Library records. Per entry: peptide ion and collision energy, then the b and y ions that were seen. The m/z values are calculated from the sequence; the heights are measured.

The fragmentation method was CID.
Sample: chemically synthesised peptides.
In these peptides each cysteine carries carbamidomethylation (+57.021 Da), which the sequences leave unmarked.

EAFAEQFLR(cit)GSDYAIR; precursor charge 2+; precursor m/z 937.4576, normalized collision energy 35
1. 288.203 [3] y2
2. 348.155 [2] b3
3. 359.240 [7] y3
4. 419.193 [1] b4
5. 522.303 [14] y4
6. 548.235 [3] b5
7. 637.330 [17] y5
8. 676.294 [6] b6
9. 676.810 [2] b12²⁺
10. 724.362 [15] y6
11. 763.884 [5] y13²⁺
12. 781.384 [100] y7
13. 823.362 [12] b7
14. 837.418 [7] y14²⁺
15. 1051.553 [21] y9
16. 1093.531 [18] b9
17. 1150.553 [3] b10
18. 1198.621 [13] y10
19. 1237.585 [4] b11
20. 1326.680 [9] y11
21. 1352.612 [4] b12
22. 1455.723 [4] y12
23. 1515.675 [4] b13
24. 1526.760 [2] y13
25. 1586.712 [4] b14
26. 1699.796 [6] b15

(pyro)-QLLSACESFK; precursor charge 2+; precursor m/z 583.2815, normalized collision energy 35
1. 225.123 [4] b2
2. 294.181 [11] y2
3. 335.647 [2] y5²⁺
4. 338.207 [37] b3
5. 371.165 [4] y6²⁺
6. 381.213 [17] y3
7. 414.681 [8] y7²⁺
8. 425.239 [47] b4
9. 471.223 [67] y8²⁺
10. 496.277 [43] b5
11. 510.256 [36] y4
12. 527.766 [14] y9²⁺
13. 656.307 [14] b6
14. 670.286 [100] y5
15. 741.324 [73] y6
16. 785.350 [10] b7
17. 828.356 [87] y7
18. 872.382 [10] b8
19. 941.440 [2] y8
20. 1019.450 [12] b9

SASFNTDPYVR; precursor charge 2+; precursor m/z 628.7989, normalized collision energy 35
1. 246.108 [7] b3
2. 274.187 [3] y2
3. 325.169 [1] y5²⁺
4. 375.693 [3] y6²⁺
5. 393.177 [4] b4
6. 437.251 [3] y3
7. 506.248 [12] y8²⁺
8. 507.220 [13] b5
9. 534.303 [100] y4
10. 549.764 [43] y9²⁺
11. 585.283 [9] y10²⁺
12. 608.267 [10] b6
13. 649.330 [30] y5
14. 723.294 [25] b7
15. 750.378 [33] y6
16. 820.347 [2] b8
17. 864.421 [38] y7
18. 983.411 [2] b9
19. 1011.489 [10] y8
20. 1082.479 [9] b10
21. 1098.521 [7] y9

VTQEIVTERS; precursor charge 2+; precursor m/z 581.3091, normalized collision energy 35
1. 201.123 [33] b2
2. 262.151 [13] y2
3. 391.194 [20] y3
4. 458.225 [27] b4
5. 481.251 [47] y8²⁺
6. 492.241 [53] y4
7. 528.788 [100] b9²⁺
8. 531.775 [13] y9²⁺
9. 571.309 [40] b5
10. 591.310 [60] y5
11. 670.377 [40] b6
12. 704.394 [27] y6
13. 771.425 [13] b7
14. 833.436 [27] y7
15. 961.495 [20] y8

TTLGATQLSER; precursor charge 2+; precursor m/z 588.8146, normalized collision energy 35
1. 175.119 [5] y1
2. 203.103 [5] b2
3. 304.162 [13] y2
4. 316.187 [2] b3
5. 373.208 [5] b4
6. 391.194 [33] y3
7. 402.714 [1] y7²⁺
8. 444.245 [8] b5
9. 487.767 [100] y9²⁺
10. 504.278 [24] y4
11. 538.291 [5] y10²⁺
12. 545.293 [7] b6
13. 632.336 [23] y5
14. 673.352 [8] b7
15. 733.384 [49] y6
16. 786.436 [11] b8
17. 804.421 [15] y7
18. 861.442 [56] y8
19. 873.468 [5] b9
20. 974.527 [23] y9
21. 1002.510 [3] b10

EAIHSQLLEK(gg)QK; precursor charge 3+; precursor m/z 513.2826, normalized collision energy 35
1. 259.158 [2] y3²⁺
2. 275.171 [11] y2
3. 323.680 [7] y4²⁺
4. 380.222 [26] y5²⁺
5. 390.206 [6] b7²⁺
6. 436.764 [8] y6²⁺
7. 446.748 [17] b8²⁺
8. 451.230 [1] b4
9. 517.309 [18] y3
10. 538.262 [2] b5
11. 544.309 [5] y8²⁺
12. 612.838 [9] y9²⁺
13. 632.338 [5] b10²⁺
14. 646.352 [100] y4
15. 666.321 [4] b6
16. 669.380 [10] y10²⁺
17. 696.367 [6] b11²⁺
18. 704.899 [1] y11²⁺
19. 759.436 [26] y5
20. 779.405 [11] b7
21. 872.520 [3] y6
22. 892.489 [2] b8
23. 1021.531 [1] b9

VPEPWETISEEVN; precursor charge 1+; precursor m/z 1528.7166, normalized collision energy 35
1. 609.303 [9] b5
2. 738.346 [9] b6
3. 839.393 [5] b7
4. 920.421 [2] y8
5. 952.477 [28] b8
6. 1039.510 [6] b9
7. 1168.552 [21] b10
8. 1203.553 [19] y10
9. 1297.595 [79] b11
10. 1396.663 [100] b12
11. 1429.648 [2] y12

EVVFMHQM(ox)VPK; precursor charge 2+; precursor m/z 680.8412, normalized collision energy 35
1. 229.118 [21] b2
2. 244.166 [61] y2
3. 328.187 [21] b3
4. 343.234 [14] y3
5. 372.181 [4] b6²⁺
6. 378.197 [14] y6²⁺
7. 436.210 [11] b7²⁺
8. 443.717 [11] y7²⁺
9. 475.255 [18] b4
10. 490.269 [21] y4
11. 509.728 [4] b8²⁺
12. 517.252 [79] y8²⁺
13. 559.262 [7] b9²⁺
14. 566.786 [96] y9²⁺
15. 606.296 [25] b5
16. 607.788 [11] b10²⁺
17. 616.320 [39] y10²⁺
18. 618.328 [64] y5
19. 743.354 [25] b6
20. 755.387 [100] y6
21. 871.413 [18] b7
22. 886.427 [68] y7
23. 1018.448 [14] b8
24. 1033.496 [61] y8
25. 1117.517 [89] b9
26. 1132.564 [18] y9

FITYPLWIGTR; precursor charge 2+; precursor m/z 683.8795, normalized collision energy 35
1. 261.160 [11] b2
2. 333.188 [7] y3
3. 362.207 [10] b3
4. 421.748 [10] y7²⁺
5. 446.272 [9] y4
6. 503.279 [5] y8²⁺
7. 525.271 [10] b4
8. 553.803 [6] y9²⁺
9. 610.345 [2] y10²⁺
10. 622.324 [2] b5
11. 632.352 [8] y5
12. 735.408 [2] b6
13. 745.436 [3] y6
14. 842.488 [100] y7
15. 921.487 [4] b7
16. 1005.552 [21] y8
17. 1034.571 [3] b8
18. 1091.592 [1] b9
19. 1106.599 [58] y9
20. 1192.640 [1] b10

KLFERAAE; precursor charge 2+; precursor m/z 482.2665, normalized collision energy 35
1. 148.060 [3] y1
2. 219.098 [2] y2
3. 242.186 [10] b2
4. 337.703 [2] b5²⁺
5. 361.677 [1] y6²⁺
6. 373.221 [4] b6²⁺
7. 389.255 [4] b3
8. 408.740 [24] b7²⁺
9. 418.219 [15] y7²⁺
10. 446.236 [14] y4
11. 518.297 [4] b4
12. 575.278 [17] y5
13. 674.398 [2] b5
14. 722.347 [100] y6
15. 745.436 [3] b6
16. 816.473 [9] b7
17. 835.431 [82] y7

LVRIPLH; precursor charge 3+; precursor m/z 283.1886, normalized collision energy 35
1. 156.077 [8] y1
2. 183.610 [6] y3²⁺
3. 185.134 [14] b3²⁺
4. 213.160 [4] b2
5. 241.676 [9] b4²⁺
6. 269.161 [3] y2
7. 290.202 [2] b5²⁺
8. 318.203 [53] y5²⁺
9. 366.214 [18] y3
10. 367.737 [100] y6²⁺
11. 369.261 [5] b3
12. 482.345 [2] b4